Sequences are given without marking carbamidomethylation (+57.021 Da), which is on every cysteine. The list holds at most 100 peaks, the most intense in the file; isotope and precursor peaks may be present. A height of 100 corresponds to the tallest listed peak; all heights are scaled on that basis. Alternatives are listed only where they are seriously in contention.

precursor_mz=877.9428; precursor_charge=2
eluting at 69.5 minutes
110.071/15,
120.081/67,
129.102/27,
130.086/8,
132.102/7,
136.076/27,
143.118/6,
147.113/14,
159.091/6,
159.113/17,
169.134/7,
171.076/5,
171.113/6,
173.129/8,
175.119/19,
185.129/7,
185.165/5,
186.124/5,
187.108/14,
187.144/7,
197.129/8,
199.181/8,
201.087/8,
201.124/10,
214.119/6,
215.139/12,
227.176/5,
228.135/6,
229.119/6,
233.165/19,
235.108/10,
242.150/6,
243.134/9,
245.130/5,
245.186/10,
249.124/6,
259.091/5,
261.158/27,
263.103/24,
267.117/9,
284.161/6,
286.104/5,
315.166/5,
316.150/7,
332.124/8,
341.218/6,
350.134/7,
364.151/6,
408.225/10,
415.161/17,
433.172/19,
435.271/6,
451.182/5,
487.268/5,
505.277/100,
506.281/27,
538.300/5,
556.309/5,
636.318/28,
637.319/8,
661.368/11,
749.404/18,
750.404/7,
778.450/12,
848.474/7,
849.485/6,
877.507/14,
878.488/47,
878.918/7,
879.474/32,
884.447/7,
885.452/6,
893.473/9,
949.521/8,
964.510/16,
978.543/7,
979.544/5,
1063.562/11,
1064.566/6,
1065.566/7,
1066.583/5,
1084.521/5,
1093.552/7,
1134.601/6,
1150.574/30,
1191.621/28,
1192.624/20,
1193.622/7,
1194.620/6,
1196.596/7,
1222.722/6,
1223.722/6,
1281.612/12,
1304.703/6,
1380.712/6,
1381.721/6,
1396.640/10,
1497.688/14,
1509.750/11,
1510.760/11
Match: FDSTIGANTVLMPFGGK [0.99]
Elemental formula: C79H123N19O24S
Precursor mass error: +0.1 ppm
Explained intensity: 51%
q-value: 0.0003
Measured neutral mass: 1753.871 Da
Order taken from the database: F1-D2
Interpreted peaks: 147.113 = y1, 261.158 = y3, 408.225 = y4, 505.277 = y5, 636.318 = y6, 749.404 = y7, 848.474 = y8, 949.521 = y9, 1063.562 = y10, 1134.601 = y11, 1191.621 = y12, 1304.703 = y13, 263.103 = b2, 350.134 = b3, 451.182 = b4, 129.102 = y1-H2O, 130.086 = y1-NH3, 186.124 = y2-H2O, 187.108 = y2-NH3, 332.124 = b3-H2O, 433.172 = b4-H2O, 235.108 = a2, 143.118 = int(IG-CO), 171.113 = int(IG), 173.129 = int(TV-CO), 187.144 = int(TI-CO), 197.129 = int(TI-H2O), 201.124 = int(TV), 215.139 = int(TI), 242.150 = int(IGA), 245.130 = int(PF), 315.166 = int(NTV), 120.081 = imm F, 506.281 = y5 M+1, 637.319 = y6 M+1, 750.404 = y7 M+1, 1064.566 = y10 M+1, 1065.566 = y10 M+2, 1192.624 = y12 M+1, 1193.622 = y12 M+2, 1194.620 = y12 M+3

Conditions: Digested with trypsin. Instrument: Orbitrap Exploris 480, HCD.